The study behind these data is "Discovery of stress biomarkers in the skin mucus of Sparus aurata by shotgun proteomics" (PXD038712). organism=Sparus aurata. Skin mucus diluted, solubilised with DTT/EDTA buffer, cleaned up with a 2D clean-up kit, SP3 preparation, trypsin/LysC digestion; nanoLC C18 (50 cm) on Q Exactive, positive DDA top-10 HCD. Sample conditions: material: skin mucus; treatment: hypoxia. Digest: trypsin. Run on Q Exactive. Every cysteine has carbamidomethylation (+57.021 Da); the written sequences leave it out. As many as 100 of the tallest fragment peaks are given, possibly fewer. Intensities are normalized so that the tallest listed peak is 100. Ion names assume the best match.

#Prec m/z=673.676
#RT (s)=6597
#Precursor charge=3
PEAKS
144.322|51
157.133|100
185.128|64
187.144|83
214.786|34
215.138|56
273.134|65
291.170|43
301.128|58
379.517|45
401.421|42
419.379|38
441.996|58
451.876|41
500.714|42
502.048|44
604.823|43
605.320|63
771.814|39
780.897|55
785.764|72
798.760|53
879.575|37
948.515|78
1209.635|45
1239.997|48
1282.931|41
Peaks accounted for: 604.82 is y9^2; 185.13 is b2 +AL; 157.13 is a2; 605.32 is y9^2 M+1
Proposed peptides:
1) ALAIDPDDPWLHQCLVR: uncertain